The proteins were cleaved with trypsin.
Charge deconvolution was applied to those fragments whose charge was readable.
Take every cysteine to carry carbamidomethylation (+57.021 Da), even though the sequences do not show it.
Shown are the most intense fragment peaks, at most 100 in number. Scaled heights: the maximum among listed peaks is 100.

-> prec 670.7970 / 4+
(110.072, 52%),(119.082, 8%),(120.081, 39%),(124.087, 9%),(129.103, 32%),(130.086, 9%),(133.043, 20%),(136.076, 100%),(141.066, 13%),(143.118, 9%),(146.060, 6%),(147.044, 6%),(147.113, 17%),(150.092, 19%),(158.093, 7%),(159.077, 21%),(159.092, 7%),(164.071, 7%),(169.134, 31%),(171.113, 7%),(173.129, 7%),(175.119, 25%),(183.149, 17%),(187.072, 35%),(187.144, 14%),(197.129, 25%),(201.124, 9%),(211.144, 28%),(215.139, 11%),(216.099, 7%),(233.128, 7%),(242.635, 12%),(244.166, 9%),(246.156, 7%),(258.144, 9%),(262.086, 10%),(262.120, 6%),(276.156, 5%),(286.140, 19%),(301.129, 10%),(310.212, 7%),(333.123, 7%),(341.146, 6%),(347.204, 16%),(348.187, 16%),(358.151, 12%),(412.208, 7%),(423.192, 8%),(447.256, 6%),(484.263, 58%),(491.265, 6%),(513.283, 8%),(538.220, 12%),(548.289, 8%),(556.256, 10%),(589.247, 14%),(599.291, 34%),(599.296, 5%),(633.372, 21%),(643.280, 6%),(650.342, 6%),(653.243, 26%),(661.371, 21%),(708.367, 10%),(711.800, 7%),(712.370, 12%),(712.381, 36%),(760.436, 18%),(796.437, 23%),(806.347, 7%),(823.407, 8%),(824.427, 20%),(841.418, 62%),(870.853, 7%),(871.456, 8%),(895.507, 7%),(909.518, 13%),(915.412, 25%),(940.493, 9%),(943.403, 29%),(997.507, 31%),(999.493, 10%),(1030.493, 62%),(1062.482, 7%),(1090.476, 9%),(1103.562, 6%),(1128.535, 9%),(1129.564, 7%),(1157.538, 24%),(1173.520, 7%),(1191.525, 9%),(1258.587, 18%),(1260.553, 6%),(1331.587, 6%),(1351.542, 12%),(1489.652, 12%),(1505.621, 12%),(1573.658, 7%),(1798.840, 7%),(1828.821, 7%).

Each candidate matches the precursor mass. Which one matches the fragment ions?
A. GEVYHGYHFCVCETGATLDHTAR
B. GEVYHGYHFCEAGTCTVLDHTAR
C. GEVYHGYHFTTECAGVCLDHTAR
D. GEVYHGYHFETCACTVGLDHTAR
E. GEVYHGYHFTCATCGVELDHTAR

GEVYHGYHFTCATCGVELDHTAR, labeled E.

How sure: very high
Matched peaks:
m/z 175.12: y1
m/z 246.16: y2
m/z 347.20: y3
m/z 484.26: y4
m/z 242.64: y4++
m/z 599.29: y5
m/z 712.37: y6
m/z 841.42: y7
m/z 940.49: y8
m/z 997.51: y9
m/z 1157.54: y10
m/z 1258.59: y11
m/z 1489.65: y13
m/z 187.07: b2
m/z 286.14: b3
m/z 643.28: b6
m/z 806.35: b7
m/z 943.40: b8
m/z 1090.48: b9
m/z 1191.53: b10
m/z 1351.54: b11
m/z 711.80: b12++
m/z 870.85: b15++
m/z 158.09: y1-NH3
m/z 823.41: y7-H2O
m/z 412.21: y7-H2O++
m/z 1173.52: b10-H2O
m/z 1505.62: b13-H2O
m/z 159.08: a2
m/z 258.14: a3
m/z 915.41: a8
m/z 1062.48: a9
m/z 262.09: TC internal
m/z 301.13: YH internal
m/z 333.12: TCA internal
m/z 358.15: YHG internal
m/z 110.07: imm(H)
m/z 120.08: imm(F)
m/z 133.04: imm(C(cam))
m/z 136.08: imm(Y)